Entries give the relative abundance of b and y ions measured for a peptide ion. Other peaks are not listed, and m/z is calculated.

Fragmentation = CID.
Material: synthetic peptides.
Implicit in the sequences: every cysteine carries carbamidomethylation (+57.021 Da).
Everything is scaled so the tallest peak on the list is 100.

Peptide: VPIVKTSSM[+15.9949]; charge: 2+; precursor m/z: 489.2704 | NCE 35
439.736; 100.0 = y8++
668.328; 18.0 = y6
781.412; 18.0 = y7
569.260; 10.0 = y5
197.128; 5.0 = b2
310.213; 5.0 = b3
391.210; 4.0 = y7++
878.465; 4.0 = y8
409.281; 3.0 = b4
812.488; 3.0 = b8
166.053; 2.0 = y1
441.165; 2.0 = y4
253.085; 1.0 = y2

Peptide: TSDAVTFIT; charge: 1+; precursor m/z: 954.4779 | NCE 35
835.420; 100.0 = b8
722.336; 33.0 = b7
474.219; 7.0 = b5
575.267; 5.0 = b6
481.266; 4.0 = y4

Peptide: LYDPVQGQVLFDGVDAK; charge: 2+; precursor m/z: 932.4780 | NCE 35
736.891; 100.0 = y14++
1148.595; 52.0 = y11
794.404; 44.0 = y15++
864.446; 33.0 = y8
751.362; 27.0 = y7
1276.653; 24.0 = y12
1472.774; 24.0 = y14
716.361; 19.0 = b6
963.515; 17.0 = y9
1000.510; 17.0 = b9
1113.594; 15.0 = b10
604.294; 14.0 = y6
489.267; 13.0 = y5
1375.689; 12.0 = b12
901.441; 11.0 = b8
1260.662; 10.0 = b11
1531.779; 9.0 = b14
1587.801; 8.0 = y15
1646.806; 8.0 = b15
588.303; 7.0 = b5
1091.573; 6.0 = y10
392.182; 5.0 = b3
333.177; 3.0 = y3
638.830; 3.0 = y12++
773.383; 3.0 = b7
875.936; 3.0 = y16++
1717.843; 3.0 = b16
688.364; 2.0 = y13++

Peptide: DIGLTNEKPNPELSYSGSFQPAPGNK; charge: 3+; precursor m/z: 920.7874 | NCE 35
1173.566; 100.0 = b22++
1089.532; 81.0 = y11
583.320; 40.0 = y6
415.230; 38.0 = y4
1002.500; 15.0 = y10
879.931; 12.0 = b16++
1025.492; 11.0 = b19++
711.378; 10.0 = y7
858.447; 9.0 = y8
871.452; 8.0 = b8
945.479; 8.0 = y9
1307.625; 8.0 = b25++
1308.643; 7.0 = b12
836.415; 6.0 = b15++
908.442; 6.0 = b17++
1181.569; 6.0 = y22++
743.357; 5.0 = b7
839.907; 5.0 = y16++
951.958; 5.0 = b18++
1082.548; 5.0 = b10
1252.596; 4.0 = y12
1339.628; 4.0 = y13
500.271; 3.0 = b5
754.883; 3.0 = b14++
1131.045; 3.0 = y21++
1222.092; 3.0 = b23++
1266.622; 3.0 = y24++
1421.727; 3.0 = b13
486.267; 2.0 = y5
626.801; 2.0 = y12++
654.825; 2.0 = b12++
670.318; 2.0 = y13++
896.929; 2.0 = y17++
968.505; 2.0 = b9
1009.503; 2.0 = y19++
1074.024; 2.0 = y20++
1138.047; 2.0 = b21++
1250.603; 2.0 = b24++
1508.759; 2.0 = b14
545.270; 1.0 = y11++
791.381; 1.0 = y15++

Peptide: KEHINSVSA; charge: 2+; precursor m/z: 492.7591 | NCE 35
448.235; 100.0 = b8++
404.719; 39.0 = b7++
808.431; 33.0 = b7
177.087; 16.0 = y2
508.288; 15.0 = b4
428.712; 13.0 = y8++
590.314; 12.0 = y6
395.204; 10.0 = b3
622.331; 9.0 = b5
709.363; 9.0 = b6
727.373; 8.0 = y7
477.230; 7.0 = y5
258.145; 5.0 = b2
363.187; 4.0 = y4
311.669; 3.0 = b5++
355.185; 3.0 = b6++
364.190; 3.0 = y7++
856.416; 3.0 = y8
254.648; 1.0 = b4++
276.155; 1.0 = y3
895.463; 1.0 = b8

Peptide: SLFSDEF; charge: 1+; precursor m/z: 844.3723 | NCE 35
679.293; 100.0 = b6
644.256; 68.0 = y5
550.251; 27.0 = b5
497.188; 18.0 = y4
348.192; 8.0 = b3
435.224; 6.0 = b4
295.129; 2.0 = y2
410.156; 2.0 = y3

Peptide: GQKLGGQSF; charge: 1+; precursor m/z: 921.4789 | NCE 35
736.399; 100.0 = y7
669.368; 69.0 = b7
756.400; 65.0 = b8
484.288; 48.0 = b5
608.304; 47.0 = y6
427.266; 43.0 = b4
541.309; 15.0 = b6
314.182; 5.0 = b3
438.198; 2.0 = y4
495.220; 2.0 = y5
381.177; 1.0 = y3

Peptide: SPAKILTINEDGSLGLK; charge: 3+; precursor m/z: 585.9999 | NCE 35
574.356; 100.0 = y6
689.383; 50.0 = y7
932.468; 39.0 = y9
466.738; 35.0 = y9++
818.425; 29.0 = y8
824.524; 29.0 = b8
610.392; 28.0 = b6
711.440; 26.0 = b7
786.454; 19.0 = y15++
534.308; 17.0 = b10++
412.766; 14.0 = b8++
469.787; 12.0 = b9++
430.302; 10.0 = y4
523.280; 9.0 = y10++
317.218; 8.0 = y3
497.308; 5.0 = b5
517.334; 5.0 = y5
750.935; 5.0 = y14++
356.224; 4.0 = b7++
384.224; 4.0 = b4
938.567; 4.0 = b9
630.346; 3.0 = y12++
748.901; 3.0 = b15++
805.443; 3.0 = b16++
185.092; 2.0 = b2
215.655; 2.0 = y4++
256.129; 2.0 = b3
260.197; 2.0 = y2
686.888; 2.0 = y13++
834.980; 2.0 = y16++
409.716; 1.0 = y8++
663.849; 1.0 = b13++
720.391; 1.0 = b14++
1045.552; 1.0 = y10

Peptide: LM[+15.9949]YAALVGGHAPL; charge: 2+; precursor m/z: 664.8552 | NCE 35
551.294; 100.0 = y6
1068.584; 66.0 = y11
778.417; 59.0 = b7
1100.556; 49.0 = b11
650.362; 46.0 = y7
834.483; 39.0 = y9
763.446; 35.0 = y8
905.520; 24.0 = y10
835.438; 22.0 = b8
679.348; 21.0 = b6
229.155; 19.0 = y2
566.264; 18.0 = b5
261.127; 15.0 = b2
495.227; 15.0 = b4
494.272; 14.0 = y5
424.190; 13.0 = b3
608.313; 12.0 = y12++
599.308; 11.0 = b12++
1029.519; 11.0 = b10
300.192; 6.0 = y3
382.227; 5.0 = y8++
437.251; 4.0 = y4
453.264; 4.0 = y10++
515.263; 4.0 = b10++
892.460; 3.0 = b9
534.795; 2.0 = y11++

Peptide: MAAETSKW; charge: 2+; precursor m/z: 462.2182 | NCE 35
721.352; 100.0 = y6
719.339; 44.0 = b7
203.085; 35.0 = b2
521.272; 33.0 = y4
650.314; 28.0 = y5
205.097; 27.0 = y1
792.389; 25.0 = y7
274.122; 21.0 = b3
403.165; 17.0 = b4
420.224; 11.0 = y3
591.244; 11.0 = b6
504.212; 7.0 = b5
361.179; 6.0 = y6++
333.192; 5.0 = y2
396.698; 3.0 = y7++
360.173; 2.0 = b7++

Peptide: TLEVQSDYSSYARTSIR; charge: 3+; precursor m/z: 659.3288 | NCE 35
881.424; 100.0 = y15++
767.368; 37.0 = y13++
816.902; 37.0 = y14++
703.421; 28.0 = y6
602.309; 8.0 = y10++
215.139; 7.0 = b2
344.182; 7.0 = b3
443.250; 6.0 = b4
571.309; 4.0 = b5
520.778; 3.0 = y9++
477.262; 2.0 = y8++
750.852; 2.0 = b13++
901.434; 2.0 = b16++
632.384; 1.0 = y5

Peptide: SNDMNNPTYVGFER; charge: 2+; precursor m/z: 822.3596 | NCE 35
968.484; 100.0 = y8
508.251; 82.0 = y4
607.320; 65.0 = y5
1082.526; 25.0 = y9
1136.468; 25.0 = b10
770.383; 23.0 = y6
676.236; 21.0 = b6
1196.569; 17.0 = y10
1037.399; 16.0 = b9
317.109; 6.0 = b3
721.822; 6.0 = y12++
871.431; 6.0 = y7
451.230; 5.0 = y3
304.162; 4.0 = y2
562.193; 4.0 = b5
1327.610; 4.0 = y11
448.150; 3.0 = b4
664.309; 3.0 = y11++
1193.489; 3.0 = b11
1340.558; 3.0 = b12
1469.600; 3.0 = b13
773.288; 2.0 = b7
778.844; 2.0 = y13++
874.336; 2.0 = b8
1442.637; 2.0 = y12